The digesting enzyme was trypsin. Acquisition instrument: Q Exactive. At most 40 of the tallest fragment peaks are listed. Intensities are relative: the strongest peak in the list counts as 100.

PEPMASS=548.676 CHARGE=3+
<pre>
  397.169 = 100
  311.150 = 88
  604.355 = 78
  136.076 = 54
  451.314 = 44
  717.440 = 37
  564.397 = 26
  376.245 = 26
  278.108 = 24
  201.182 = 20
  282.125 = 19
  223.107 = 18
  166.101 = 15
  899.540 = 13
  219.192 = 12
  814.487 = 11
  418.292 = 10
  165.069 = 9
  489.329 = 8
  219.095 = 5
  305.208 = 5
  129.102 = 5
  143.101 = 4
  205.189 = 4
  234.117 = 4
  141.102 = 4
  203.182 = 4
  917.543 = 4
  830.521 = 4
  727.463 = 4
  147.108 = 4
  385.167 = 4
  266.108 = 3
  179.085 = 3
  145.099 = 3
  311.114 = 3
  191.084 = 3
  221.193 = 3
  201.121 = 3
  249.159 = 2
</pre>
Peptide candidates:
1. (itraq8)-ALDLSLYLK(itraq8) - about even, 60%
2. (itraq8)-ALDLLSYLK(itraq8) - less likely, 35%
The peaks leave doubt about the order of one residue pair.
Fragment assignments (first sequence):
ion	m/z
y1	451.31
y2	564.40
y3	727.46
b1	376.25
b2	489.33
b3	604.36
b4	717.44
b6	917.54
b6-H2O	899.54
internal LS	201.12
imm Y	136.08
intact tag	305.21